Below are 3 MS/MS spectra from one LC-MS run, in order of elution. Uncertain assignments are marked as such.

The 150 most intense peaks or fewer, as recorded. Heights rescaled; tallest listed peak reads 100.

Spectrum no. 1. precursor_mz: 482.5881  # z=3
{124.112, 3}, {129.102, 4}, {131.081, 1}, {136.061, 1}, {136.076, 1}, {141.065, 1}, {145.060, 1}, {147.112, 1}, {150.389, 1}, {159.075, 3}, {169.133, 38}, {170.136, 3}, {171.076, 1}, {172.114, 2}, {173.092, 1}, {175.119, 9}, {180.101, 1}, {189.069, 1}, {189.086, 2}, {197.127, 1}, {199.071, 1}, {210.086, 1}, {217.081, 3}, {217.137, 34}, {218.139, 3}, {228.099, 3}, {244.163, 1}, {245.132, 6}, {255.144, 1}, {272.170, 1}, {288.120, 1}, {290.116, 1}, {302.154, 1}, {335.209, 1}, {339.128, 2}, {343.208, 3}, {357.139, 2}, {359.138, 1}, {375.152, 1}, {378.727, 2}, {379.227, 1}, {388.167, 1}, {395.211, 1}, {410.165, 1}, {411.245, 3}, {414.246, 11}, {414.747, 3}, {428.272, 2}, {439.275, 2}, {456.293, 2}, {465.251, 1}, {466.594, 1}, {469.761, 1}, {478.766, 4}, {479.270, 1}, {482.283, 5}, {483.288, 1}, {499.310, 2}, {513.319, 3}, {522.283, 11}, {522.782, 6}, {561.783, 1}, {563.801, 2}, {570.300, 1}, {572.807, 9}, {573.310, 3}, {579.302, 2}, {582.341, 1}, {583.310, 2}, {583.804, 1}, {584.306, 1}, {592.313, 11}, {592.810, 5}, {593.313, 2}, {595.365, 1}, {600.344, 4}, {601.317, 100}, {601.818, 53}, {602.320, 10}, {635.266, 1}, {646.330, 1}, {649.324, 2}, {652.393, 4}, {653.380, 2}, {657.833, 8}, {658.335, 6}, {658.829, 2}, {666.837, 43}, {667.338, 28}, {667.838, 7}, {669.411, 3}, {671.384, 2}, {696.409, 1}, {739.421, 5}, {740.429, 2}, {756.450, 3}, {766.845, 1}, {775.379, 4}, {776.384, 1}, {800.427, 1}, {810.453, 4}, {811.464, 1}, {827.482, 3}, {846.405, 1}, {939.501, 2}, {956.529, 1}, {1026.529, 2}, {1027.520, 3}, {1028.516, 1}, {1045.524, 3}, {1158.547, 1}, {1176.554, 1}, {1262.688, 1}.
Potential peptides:
1. IMGTSEASGLAPRR - 99%
PTMs: none; Mass error: -2.2 ppm
Peak labels: int GT-CO (131.081), int GT-H2O (141.065), int SG (145.060), int GT (159.075), int TS-H2O (171.076), y1 (175.119), int MG (189.069), int TS (189.086), int SE-H2O (199.071), int SE (217.081), a2 (217.137), a2 isotope (218.139), b2 (245.132), int SEA (288.120), int MGT (290.116), b3 (302.154), y6^2+ (335.209), int GTSE (375.152), y7^2+ (378.727), y7^2+ isotope (379.227), y3-NH3 (411.245), y8^2+ (414.246), y8^2+ isotope (414.747), y3 (428.272), y9-H2O^2+ (469.761), y9^2+ (478.766), y9^2+ isotope (479.270), y4 (499.310), y10^2+ (522.283), y10^2+ isotope (522.782), y11-H2O^2+ (563.801), y11^2+ (572.807), y11^2+ isotope (573.310), y12-H2O^2+ (592.313), y12-H2O^2+ isotope (592.810), y12-H2O^2+ 2nd isotope (593.313), y5-NH3 (595.365), y12^2+ (601.317), y12^2+ isotope (601.818), y12^2+ 2nd isotope (602.320), y6-NH3 (652.393), y13-H2O^2+ (657.833), y13-H2O^2+ isotope (658.335), y13^2+ (666.837), y13^2+ isotope (667.338), y13^2+ 2nd isotope (667.838), y6 (669.411), y7-NH3 (739.421), y7-NH3 isotope (740.429), y7 (756.450), y8-NH3 (810.453), y8 (827.482), y9-NH3 (939.501), y9 (956.529), y10-NH3 (1026.529)

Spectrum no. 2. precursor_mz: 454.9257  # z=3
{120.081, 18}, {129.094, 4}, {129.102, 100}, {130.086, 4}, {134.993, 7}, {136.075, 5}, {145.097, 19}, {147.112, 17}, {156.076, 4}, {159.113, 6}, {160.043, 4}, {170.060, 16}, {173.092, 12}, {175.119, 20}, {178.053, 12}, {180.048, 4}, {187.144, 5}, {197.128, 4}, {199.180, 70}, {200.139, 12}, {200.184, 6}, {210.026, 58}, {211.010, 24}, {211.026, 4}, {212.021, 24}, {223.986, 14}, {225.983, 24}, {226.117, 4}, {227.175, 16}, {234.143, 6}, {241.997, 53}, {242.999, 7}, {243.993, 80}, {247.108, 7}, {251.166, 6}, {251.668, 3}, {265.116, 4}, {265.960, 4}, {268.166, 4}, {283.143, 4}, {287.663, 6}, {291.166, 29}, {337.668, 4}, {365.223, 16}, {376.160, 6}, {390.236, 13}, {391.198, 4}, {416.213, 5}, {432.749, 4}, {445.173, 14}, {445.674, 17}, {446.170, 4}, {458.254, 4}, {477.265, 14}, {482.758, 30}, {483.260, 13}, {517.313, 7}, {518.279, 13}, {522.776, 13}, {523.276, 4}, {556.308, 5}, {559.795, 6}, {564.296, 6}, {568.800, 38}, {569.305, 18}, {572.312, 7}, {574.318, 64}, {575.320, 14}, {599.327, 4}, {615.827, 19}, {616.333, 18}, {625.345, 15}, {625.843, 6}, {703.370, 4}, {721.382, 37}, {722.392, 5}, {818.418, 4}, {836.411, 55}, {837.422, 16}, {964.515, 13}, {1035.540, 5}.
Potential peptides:
1. ILTAKDFPSVGSK - 70%
2. LLTAKDFPSVGSK - 25%
Peak labels, assuming the first: immonium F (120.081), y1-H2O (129.102), y1-NH3 (130.086), int TA-CO (145.097), y1 (147.112), int TA (173.092), a2 (199.180), int AK (200.139), a2 isotope (200.184), b2 (227.175), y2 (234.143), y6^2+ (287.663), y3 (291.166), y4 (390.236), int KDF (391.198), int TAKD (416.213), y5 (477.265), y9^2+ (482.758), y9^2+ isotope (483.260), y10^2+ (518.279), y6-H2O (556.308), y11-H2O^2+ (559.795), y11^2+ (568.800), y11^2+ isotope (569.305), y6 (574.318), y6 isotope (575.320), y12^2+ (625.345), y12^2+ isotope (625.843), y7-H2O (703.370), y7 (721.382), y7 isotope (722.392), y8 (836.411), y8 isotope (837.422), y9 (964.515), y10 (1035.540)

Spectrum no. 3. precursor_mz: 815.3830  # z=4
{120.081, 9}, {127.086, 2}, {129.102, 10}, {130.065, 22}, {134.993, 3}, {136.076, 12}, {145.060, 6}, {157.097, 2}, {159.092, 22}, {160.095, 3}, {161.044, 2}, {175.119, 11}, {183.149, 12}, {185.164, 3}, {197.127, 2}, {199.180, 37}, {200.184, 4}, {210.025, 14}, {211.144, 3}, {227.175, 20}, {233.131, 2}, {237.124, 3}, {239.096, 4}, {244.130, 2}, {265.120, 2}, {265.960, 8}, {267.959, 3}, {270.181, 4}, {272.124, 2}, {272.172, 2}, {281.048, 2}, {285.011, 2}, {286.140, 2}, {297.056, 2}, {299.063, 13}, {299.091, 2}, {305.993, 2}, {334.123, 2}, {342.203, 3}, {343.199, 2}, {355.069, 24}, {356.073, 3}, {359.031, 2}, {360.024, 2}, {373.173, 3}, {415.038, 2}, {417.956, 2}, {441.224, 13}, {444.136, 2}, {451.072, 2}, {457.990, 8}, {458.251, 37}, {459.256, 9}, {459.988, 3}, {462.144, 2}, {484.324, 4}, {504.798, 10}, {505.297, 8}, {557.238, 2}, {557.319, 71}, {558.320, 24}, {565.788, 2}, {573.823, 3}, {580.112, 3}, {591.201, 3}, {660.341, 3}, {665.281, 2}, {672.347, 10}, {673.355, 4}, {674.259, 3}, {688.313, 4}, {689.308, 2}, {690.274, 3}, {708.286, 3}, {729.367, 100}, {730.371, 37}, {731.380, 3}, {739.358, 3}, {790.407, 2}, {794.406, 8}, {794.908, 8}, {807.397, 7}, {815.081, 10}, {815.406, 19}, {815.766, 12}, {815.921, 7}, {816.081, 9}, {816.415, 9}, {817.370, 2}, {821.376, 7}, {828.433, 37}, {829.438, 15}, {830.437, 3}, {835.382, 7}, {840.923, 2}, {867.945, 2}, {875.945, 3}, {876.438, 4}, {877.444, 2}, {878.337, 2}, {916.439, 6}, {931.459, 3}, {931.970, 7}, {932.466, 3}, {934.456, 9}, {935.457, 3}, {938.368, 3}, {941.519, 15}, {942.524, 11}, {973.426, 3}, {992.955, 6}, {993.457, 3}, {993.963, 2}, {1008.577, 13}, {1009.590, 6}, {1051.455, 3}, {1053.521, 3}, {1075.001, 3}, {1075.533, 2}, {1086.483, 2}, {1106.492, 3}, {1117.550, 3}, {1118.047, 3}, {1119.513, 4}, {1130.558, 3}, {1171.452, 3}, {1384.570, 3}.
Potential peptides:
1. LLDGSSDFVLTYEDKEGDWM[+15.9949]LVGDVPWR - 98%
PTMs: oxidation on M20; Mass error: -6.1 ppm
Peak labels: immonium F (120.081), int VG-CO (129.102), immonium Y (136.076), int GS (145.060), int VG (157.097), immonium W (159.092), immonium W isotope (160.095), y1 (175.119), int VP (197.127), a2 (199.180), a2 isotope (200.184), b2 (227.175), int TY-CO (237.124), int DK (244.130), int TY (265.120), int LVG (270.181), int VGD (272.124), int LDG (286.140), int WM[+15.9949] (334.123), b3 (342.203), int EDK (373.173), y3-NH3 (441.224), y3 (458.251), y3 isotope (459.256), y4 (557.319), y4 isotope (558.320), y5 (672.347), y5 isotope (673.355), b7 (688.313), y6 (729.367), y6 isotope (730.371), y6 2nd isotope (731.380), b8-H2O (817.370), y7 (828.433), y7 isotope (829.438), y7 2nd isotope (830.437), b8 (835.382), b9-H2O (916.439), b9 (934.456), b9 isotope (935.457), y8 (941.519), y8 isotope (942.524), b18^2+ (992.955), b18^2+ isotope (993.457), b18^2+ 2nd isotope (993.963)

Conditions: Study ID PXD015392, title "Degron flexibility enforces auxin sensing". Organism of origin: Arabidopsis thaliana. In vitro ubiquitylation reactions stopped with urea, reduced and alkylated (or not), trypsin digested, desalted; C18 nano-LC 120 min gradient on Q Exactive Plus, Top10 DDA HCD; GG/LRGG remnant search. Digested with trypsin. Mass spectrometer used: Q Exactive Plus.